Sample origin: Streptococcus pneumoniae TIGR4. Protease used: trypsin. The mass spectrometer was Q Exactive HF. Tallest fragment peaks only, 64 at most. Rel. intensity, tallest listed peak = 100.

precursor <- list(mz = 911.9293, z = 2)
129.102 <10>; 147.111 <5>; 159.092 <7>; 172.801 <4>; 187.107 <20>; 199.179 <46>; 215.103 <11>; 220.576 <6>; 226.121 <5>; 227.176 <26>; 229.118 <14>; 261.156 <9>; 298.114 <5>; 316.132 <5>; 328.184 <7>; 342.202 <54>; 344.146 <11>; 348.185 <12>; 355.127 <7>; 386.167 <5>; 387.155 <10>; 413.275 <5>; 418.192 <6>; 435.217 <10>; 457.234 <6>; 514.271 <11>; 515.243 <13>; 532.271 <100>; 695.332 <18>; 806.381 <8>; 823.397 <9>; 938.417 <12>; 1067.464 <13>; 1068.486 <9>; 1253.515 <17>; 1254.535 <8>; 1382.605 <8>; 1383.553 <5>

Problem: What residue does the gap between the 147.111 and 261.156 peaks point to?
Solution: The spacing of 114.045 matches asparagine (N), whose residue mass is 114.043.

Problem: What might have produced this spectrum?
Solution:
1) LLDVEWEDQYPSSNK (near certain)

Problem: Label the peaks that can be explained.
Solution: y5+ = 532.27, b3+ = 342.20, a2+ = 199.18, b2+ = 227.18, int. DV-CO = 187.11, y6+ = 695.33, int. LD = 229.12, y9+ = 1067.46, y5-NH3+ = 515.24, y3+ = 348.19, y8+ = 938.42, int. DVE = 344.15, y5-H2O+ = 514.27, int. DV = 215.10, y4+ = 435.22, y1-H2O+ = 129.10, y2+ = 261.16, y7+ = 823.40, y7-NH3+ = 806.38, y11+ = 1382.61, imm(W) = 159.09, int. LDV = 328.18, y4-NH3+ = 418.19, y1+ = 147.11, int. PSSN = 386.17